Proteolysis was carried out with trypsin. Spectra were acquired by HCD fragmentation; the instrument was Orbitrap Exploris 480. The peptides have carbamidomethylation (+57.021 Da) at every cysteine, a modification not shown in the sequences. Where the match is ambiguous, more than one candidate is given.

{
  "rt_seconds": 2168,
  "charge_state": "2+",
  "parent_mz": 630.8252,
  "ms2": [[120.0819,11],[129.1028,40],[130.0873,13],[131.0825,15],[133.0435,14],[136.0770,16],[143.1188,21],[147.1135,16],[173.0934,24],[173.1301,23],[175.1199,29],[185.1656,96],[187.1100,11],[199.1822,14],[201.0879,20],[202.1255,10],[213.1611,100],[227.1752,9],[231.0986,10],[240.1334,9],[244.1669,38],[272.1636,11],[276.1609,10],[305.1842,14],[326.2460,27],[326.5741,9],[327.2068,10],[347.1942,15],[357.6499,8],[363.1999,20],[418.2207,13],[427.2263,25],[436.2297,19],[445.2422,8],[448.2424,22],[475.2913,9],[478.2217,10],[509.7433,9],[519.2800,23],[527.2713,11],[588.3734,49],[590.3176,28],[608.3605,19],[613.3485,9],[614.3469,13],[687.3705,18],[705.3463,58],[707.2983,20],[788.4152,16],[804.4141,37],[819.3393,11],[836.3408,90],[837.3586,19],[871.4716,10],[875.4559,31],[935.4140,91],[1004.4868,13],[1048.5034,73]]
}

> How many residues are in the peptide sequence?
Its length is 11 residues.

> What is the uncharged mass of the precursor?
1259.636 Da; that is (m/z − 1.00728) times 2.

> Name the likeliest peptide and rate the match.
VLLVENDDSTR, 99%

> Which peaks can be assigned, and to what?
175.1199 = y1 | 185.1656 = a2 | 213.1611 = b2 | 326.2460 = b3 | 363.1999 = y3 | 478.2217 = y4 | 707.2983 = y6 | 836.3408 = y7 | 935.4140 = y8 | 1048.5034 = y9

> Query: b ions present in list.
b2 and b3.

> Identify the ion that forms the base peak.
m/z 213.1611 is due to b2, that is, the first 2 residues (VL), charge 1+.